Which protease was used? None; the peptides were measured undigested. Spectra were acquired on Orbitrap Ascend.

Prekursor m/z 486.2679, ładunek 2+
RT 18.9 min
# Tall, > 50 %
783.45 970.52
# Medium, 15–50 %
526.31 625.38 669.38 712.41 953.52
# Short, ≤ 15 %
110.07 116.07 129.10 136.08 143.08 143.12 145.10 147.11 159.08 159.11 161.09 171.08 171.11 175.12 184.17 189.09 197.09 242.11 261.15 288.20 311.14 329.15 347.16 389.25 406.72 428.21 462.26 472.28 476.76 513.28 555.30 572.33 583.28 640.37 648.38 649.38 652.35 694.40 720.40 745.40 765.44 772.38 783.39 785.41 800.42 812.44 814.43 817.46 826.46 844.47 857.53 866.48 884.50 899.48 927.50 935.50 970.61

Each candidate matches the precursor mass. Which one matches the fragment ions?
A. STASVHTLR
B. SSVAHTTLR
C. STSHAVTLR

Answer: A
b and y ions matched: 11 for A, 5 for B and 7 for C.

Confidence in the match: 99%
Peak assignments: 175.12: y1 | 288.20: y2 | 389.25: y3 | 526.31: y4 | 625.38: y5 | 712.41: y6 | 783.45: y7 | 884.50: y8 | 189.09: b2 | 347.16: b4 | 583.28: b6 | 694.40: y6-H2O | 765.44: y7-H2O | 866.48: y8-H2O | 171.08: b2-H2O | 242.11: b3-H2O | 329.15: b4-H2O | 428.21: b5-H2O | 161.09: a2 | 159.08: internal AS | 110.07: Imm-H